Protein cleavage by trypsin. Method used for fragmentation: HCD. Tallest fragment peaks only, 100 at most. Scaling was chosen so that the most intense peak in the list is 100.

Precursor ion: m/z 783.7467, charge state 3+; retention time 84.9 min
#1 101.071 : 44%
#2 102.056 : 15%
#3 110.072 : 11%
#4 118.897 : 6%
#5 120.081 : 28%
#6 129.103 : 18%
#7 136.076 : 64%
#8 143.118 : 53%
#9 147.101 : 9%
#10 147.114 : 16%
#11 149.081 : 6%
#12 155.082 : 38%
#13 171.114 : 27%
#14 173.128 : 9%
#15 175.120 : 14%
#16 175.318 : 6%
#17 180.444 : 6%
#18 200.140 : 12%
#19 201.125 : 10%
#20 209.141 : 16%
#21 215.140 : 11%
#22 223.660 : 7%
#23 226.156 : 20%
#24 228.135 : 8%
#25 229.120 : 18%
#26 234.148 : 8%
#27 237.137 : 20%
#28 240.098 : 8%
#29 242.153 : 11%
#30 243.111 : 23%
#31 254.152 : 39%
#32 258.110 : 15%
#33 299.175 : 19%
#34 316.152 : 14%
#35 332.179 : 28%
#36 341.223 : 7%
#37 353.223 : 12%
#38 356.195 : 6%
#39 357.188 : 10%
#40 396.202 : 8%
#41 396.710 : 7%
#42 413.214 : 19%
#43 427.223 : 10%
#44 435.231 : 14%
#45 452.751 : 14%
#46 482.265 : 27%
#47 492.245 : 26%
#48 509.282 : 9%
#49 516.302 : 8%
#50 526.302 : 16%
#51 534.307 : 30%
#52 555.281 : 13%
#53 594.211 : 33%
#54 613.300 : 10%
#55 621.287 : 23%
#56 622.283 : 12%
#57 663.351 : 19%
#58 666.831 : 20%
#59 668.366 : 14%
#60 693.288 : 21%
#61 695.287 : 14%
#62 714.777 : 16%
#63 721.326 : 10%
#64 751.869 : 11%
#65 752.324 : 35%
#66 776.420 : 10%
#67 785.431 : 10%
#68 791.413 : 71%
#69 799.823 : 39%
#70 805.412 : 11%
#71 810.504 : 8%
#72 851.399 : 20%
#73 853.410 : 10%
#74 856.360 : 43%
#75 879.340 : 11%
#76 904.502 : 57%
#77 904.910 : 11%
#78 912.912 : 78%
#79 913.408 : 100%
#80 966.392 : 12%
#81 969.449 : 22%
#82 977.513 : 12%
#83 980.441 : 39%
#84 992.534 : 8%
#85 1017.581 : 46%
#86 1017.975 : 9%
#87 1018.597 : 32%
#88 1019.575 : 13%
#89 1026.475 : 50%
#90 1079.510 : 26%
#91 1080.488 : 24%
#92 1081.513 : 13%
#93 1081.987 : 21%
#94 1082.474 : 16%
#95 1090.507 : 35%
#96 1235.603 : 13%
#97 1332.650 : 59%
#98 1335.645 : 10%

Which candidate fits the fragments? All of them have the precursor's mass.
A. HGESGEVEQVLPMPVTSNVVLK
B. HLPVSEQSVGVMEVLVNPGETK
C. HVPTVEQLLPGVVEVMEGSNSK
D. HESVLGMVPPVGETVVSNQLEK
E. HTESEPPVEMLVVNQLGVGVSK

Choose C, HVPTVEQLLPGVVEVMEGSNSK. A count of matched b and y ions gives 1 for A, 7 for B, 19 for C, 6 for D and 2 for E.

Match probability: 0.99
Peak labels:
791.41	b7
1332.65	y13
904.50	b8
1017.58	b9
101.07	immonium Q
254.15	internal PGV
980.44	y9
752.32	y7
534.31	b5
332.18	b6^2+
482.27	internal PGVVE
492.25	y5
1079.51	y10
621.29	y6
851.40	y8
666.83	y13^2+
237.14	b2
663.35	b6
129.10	y1-H2O
147.11	y1
209.14	a2
102.06	immonium E
452.75	b8^2+
668.37	internal PTVEQL
555.28	internal PTVEQ
1235.60	y12
353.22	internal PGVV
110.07	immonium H
427.22	internal PTVE
516.30	b5-H2O
234.15	y2